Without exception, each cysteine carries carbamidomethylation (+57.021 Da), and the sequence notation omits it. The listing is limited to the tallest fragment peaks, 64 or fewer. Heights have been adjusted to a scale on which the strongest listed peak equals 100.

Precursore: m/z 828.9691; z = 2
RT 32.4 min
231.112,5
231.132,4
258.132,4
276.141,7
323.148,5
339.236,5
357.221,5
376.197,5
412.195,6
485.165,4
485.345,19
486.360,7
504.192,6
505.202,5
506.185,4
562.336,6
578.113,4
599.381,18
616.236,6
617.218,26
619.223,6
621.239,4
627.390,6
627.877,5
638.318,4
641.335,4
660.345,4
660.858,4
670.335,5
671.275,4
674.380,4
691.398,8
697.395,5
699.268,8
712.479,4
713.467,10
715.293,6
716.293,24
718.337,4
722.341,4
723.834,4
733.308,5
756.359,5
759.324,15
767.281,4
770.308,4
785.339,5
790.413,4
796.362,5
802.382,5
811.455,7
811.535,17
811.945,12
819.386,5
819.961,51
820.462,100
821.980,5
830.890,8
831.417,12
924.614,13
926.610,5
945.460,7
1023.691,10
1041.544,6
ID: QFENDVIVINPIKK (confident)
Mods: none; Error: -0.6 ppm; Share of listed intensity explained: 55%; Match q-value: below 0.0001; Order not fixed by the main ion series: Q1-F2, E3-D5, P11-K14
Identified fragments: 485.345 (y4) | 599.381 (y5) | 712.479 (y6) | 811.535 (y7) | 924.614 (y8) | 1023.691 (y9) | 691.398 (y12²⁺) | 733.308 (b6) | 945.460 (b8) | 616.236 (b5-H2O) | 617.218 (b5-NH3) | 715.293 (b6-H2O) | 716.293 (b6-NH3) | 819.961 (precursor-H2O²⁺) | 820.462 (precursor-NH3²⁺) | 339.236 (internal PIK) | 506.185 (internal FEND)

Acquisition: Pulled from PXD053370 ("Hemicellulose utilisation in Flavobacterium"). The origin of the sample is Flavobacterium sp. F52. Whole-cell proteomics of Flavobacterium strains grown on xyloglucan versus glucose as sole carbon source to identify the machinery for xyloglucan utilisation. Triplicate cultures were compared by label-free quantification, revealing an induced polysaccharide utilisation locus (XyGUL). Sample conditions: strain: DSM2064 (UW101); material: whole cells; medium: minimal A medium with xyloglucan. Proteins were proteolysed with trypsin. Instrument of acquisition: Orbitrap Fusion.